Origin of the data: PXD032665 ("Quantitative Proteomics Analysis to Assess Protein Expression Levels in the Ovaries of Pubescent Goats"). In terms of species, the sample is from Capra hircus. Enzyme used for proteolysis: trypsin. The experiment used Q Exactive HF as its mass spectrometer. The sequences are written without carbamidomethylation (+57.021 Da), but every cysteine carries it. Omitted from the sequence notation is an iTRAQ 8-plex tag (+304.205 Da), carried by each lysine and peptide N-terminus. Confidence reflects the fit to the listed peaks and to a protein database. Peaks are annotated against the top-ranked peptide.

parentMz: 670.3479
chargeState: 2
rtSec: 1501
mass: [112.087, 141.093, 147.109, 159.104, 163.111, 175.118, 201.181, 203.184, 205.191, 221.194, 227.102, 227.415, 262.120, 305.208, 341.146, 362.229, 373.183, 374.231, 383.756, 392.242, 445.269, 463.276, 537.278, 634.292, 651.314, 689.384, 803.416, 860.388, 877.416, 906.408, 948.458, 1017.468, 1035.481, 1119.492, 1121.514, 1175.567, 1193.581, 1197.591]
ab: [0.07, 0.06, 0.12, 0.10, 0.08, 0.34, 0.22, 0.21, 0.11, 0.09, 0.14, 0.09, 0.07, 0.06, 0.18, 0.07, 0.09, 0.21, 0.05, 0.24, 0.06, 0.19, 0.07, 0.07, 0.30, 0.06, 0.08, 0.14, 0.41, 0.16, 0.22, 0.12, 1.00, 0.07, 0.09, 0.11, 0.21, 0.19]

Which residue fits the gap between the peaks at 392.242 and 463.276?
That is a gap of 71.034, so it matches alanine (A) (residue mass 71.037).

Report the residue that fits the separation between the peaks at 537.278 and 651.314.
The spacing comes out at 114.036. That corresponds to asparagine (N), residue mass 114.043.

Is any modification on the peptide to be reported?
Nope.

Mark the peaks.
y7 = 877.42, y1 = 175.12, y5 = 651.31, b1 = 392.24, y8 = 948.46, b2 = 463.28, int. PEN = 341.15, y7-NH3 = 860.39, y3-NH3 = 373.18, b5 = 803.42, y4 = 537.28, y5-NH3 = 634.29, immonium R-NH3 = 112.09, b2-H2O = 445.27, b4 = 689.38

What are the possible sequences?
1) SAPENFNTR	99%

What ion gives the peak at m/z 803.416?
m/z 803.416 is labelled b5, which refers to the first 5 residues (SAPEN), charge 1+.

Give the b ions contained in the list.
b1, b2, b4 and b5.

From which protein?
Glypican 6 (A0A452FLE7), residues 97 to 105 (not unique: other genes encoding it, 1).

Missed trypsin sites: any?
No missed sites.